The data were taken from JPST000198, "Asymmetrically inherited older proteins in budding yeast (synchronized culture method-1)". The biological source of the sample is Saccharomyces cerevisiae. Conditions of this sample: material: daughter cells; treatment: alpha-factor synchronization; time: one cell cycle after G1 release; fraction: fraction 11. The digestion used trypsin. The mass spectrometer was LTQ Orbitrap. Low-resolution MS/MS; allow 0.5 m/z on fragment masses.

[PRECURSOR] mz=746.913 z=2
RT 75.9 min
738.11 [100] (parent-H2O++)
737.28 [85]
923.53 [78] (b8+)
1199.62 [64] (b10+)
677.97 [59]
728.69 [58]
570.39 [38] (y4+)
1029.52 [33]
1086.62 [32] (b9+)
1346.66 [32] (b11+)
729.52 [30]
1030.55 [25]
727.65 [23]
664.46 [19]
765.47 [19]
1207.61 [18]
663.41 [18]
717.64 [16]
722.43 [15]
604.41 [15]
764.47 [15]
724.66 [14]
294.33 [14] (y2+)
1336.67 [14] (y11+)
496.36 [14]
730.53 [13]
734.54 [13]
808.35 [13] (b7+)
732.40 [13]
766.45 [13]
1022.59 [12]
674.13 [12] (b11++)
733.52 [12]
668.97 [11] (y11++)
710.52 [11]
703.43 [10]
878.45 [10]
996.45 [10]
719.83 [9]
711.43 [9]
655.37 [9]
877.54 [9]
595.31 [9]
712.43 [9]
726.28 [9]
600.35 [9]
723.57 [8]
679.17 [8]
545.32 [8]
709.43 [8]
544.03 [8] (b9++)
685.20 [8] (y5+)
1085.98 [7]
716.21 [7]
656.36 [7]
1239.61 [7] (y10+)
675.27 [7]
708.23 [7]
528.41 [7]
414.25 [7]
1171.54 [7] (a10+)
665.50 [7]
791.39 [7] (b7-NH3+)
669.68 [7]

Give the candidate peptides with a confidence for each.
RPVLVNEDYLFK 99%